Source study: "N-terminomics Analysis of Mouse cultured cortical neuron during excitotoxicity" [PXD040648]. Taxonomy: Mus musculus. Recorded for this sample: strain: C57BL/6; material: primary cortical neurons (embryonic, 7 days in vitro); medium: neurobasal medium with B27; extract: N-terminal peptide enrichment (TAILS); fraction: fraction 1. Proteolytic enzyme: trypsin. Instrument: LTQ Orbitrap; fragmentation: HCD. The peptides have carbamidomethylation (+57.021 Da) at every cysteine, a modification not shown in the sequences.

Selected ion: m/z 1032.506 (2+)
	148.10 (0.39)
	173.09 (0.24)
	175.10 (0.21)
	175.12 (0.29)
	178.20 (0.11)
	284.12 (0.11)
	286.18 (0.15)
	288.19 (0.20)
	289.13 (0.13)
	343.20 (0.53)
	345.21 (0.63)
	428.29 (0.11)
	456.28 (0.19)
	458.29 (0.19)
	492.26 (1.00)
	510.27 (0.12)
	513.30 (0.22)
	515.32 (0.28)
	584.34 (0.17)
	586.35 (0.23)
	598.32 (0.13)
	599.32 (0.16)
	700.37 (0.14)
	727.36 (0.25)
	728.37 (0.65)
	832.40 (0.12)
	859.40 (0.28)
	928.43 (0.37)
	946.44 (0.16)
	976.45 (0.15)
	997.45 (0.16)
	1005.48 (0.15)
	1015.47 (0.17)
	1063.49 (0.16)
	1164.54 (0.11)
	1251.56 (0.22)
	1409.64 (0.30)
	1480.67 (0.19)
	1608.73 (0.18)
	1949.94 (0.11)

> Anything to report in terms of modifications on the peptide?
Yes, it has dimethylation on the N-terminus.

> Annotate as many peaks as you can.
175.12 [y1 +R], 492.26 [y4 +SVM], 832.40 [y8], 976.45 [y10 +GS], 1063.49 [y11 +S], 1164.54 [y12 +T], 1251.56 [y13 +S], 1409.64 [y15 +SA], 1480.67 [y16 +A], 1608.73 [y18 +GA], 173.09 [b2 +[Dimethyl]-SG], 286.18 [b3 +L], 343.20 [b4 +G], 456.28 [b5 +L], 513.30 [b6 +G], 584.34 [b7 +A], 289.13 [y2-NH3], 428.29 [a5], 284.12 [int(PAD)]

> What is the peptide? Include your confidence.
[Dimethyl]-SGLGLGAASASTSGSGPADSVMR (confidence 0.90)